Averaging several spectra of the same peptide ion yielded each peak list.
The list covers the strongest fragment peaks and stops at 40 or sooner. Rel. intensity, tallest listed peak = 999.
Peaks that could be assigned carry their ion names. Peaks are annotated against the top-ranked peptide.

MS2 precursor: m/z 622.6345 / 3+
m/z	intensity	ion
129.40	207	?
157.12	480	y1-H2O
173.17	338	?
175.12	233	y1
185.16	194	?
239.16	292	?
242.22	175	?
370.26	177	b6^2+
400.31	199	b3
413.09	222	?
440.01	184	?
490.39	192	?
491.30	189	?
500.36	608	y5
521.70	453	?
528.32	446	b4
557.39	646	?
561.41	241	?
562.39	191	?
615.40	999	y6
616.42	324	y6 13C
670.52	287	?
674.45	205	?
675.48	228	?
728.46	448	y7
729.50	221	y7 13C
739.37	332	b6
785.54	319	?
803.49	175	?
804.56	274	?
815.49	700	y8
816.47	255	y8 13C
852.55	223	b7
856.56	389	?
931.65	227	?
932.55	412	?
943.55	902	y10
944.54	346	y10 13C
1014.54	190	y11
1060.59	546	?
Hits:
* DFHQPNLAGASIDNGGPR - 99%
Mods: none; Elemental formula: C79H120N26O27; Monoisotopic mass: 1864.8816 Da; Share of listed intensity explained: 52%

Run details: Sample organism: Zea mays. Fragmented by HCD. Fragment tolerance: 0.5 m/z.